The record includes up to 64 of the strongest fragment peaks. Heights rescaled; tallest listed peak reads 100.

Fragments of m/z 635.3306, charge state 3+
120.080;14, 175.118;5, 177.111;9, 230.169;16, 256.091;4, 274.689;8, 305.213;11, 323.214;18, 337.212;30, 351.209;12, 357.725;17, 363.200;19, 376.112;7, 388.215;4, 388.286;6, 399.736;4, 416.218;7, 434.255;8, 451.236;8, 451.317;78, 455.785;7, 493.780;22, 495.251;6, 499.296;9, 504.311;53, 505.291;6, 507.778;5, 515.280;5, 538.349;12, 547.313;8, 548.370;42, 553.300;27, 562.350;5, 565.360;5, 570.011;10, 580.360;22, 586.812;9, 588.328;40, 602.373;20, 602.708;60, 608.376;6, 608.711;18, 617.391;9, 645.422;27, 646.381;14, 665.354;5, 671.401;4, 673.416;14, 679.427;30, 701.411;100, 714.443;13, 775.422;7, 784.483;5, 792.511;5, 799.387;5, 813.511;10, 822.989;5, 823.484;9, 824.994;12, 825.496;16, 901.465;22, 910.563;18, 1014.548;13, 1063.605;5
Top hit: [+304.2071]-EAT[+79.9663]LPPVS[+79.9663]PPK[+304.2071]
How sure: 0.99
PTMs: a TMTpro tag on the N-terminus, phosphorylation on T3, phosphorylation on S8 and a TMTpro tag on K11; Error: -2.9 ppm; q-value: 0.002; Observed mass: 1902.970 Da
Assigned peaks: 451.317 -> y1 +K[+304.2071] | 548.370 -> y2 +P | 274.689 -> y2²⁺ | 645.422 -> y3 +P | 323.214 -> y3²⁺ | 553.300 -> y7²⁺ | 434.255 -> b1 +[+304.2071]-E | 505.291 -> b2 +A | 799.387 -> b4 +T[+79.9663]L | 714.443 -> y4-H3PO4 | 357.725 -> y4-H3PO4²⁺ | 813.511 -> y5-H3PO4 | 910.563 -> y6-H3PO4 | 455.785 -> y6-H3PO4²⁺ | 504.311 -> y7-H3PO4²⁺ | 588.328 -> b3-H3PO4 | 701.411 -> b4-H3PO4 | 305.213 -> tag ion

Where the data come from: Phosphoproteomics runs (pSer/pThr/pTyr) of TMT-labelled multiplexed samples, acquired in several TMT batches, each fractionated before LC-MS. Sample details: fraction: 5. Peptides were generated by digestion with trypsin. The technique used to fragment the peptides was HCD.